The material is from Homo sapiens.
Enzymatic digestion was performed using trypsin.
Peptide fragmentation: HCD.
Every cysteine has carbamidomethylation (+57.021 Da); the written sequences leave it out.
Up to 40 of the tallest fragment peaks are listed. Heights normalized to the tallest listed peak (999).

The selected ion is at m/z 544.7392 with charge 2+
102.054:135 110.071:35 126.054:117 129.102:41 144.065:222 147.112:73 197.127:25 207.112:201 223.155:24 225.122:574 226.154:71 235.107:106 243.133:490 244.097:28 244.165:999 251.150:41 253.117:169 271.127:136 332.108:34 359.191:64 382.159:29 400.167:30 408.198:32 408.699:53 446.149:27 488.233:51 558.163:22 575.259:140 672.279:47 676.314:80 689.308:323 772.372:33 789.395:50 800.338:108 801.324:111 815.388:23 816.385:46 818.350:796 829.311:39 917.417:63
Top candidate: (ac)-EVENSEDPK - firm
Molecular formula: C44H69N11O21; Monoisotopic mass: 1087.4669 Da; Mass error: -2.8 ppm; Protein's organism: Homo sapiens; Order not fixed by the main ion series: none
Labelled peaks: y2+ = 244.17, y7+ = 818.35, a2+ = 243.13, y6+ = 689.31, a1+ = 144.07, b2-H2O+ = 253.12, y5+ = 575.26, b2+ = 271.13, E immonium = 102.05, y7-NH3+ = 801.32, y7-H2O+ = 800.34, y1+ = 147.11, y2-H2O+ = 226.15, y3+ = 359.19, y8+ = 917.42, y4+ = 488.23, y6-NH3+ = 672.28, y1-H2O+ = 129.10, internal SED = 332.11, b3+ = 400.17, b3-H2O+ = 382.16, internal NSED = 446.15